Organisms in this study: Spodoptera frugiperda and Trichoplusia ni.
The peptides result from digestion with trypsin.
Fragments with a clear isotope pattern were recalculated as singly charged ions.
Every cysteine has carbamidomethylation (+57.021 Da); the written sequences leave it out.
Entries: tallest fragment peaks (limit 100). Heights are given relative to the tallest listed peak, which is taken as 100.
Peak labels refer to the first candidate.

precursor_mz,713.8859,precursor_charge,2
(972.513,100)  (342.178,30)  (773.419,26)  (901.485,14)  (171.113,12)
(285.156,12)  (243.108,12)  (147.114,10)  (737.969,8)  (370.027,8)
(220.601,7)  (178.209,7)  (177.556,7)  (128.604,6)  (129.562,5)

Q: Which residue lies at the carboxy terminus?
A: Lysine (K).

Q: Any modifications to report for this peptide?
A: No modifications to list.

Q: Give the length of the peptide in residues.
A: 14 residues in total.

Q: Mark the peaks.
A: 972.513 y9; 342.178 b4; 773.419 y7; 901.485 y8; 171.113 b2; 285.156 b3; 243.108 internal-QN; 147.114 y1

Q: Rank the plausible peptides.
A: VANGIAQNENVAVK 0.99

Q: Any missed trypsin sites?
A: No site was missed.

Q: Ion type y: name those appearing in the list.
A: y1, y7, y8 and y9.

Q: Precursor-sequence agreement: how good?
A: m/z (calc) = 713.8861; error = -0.2 ppm.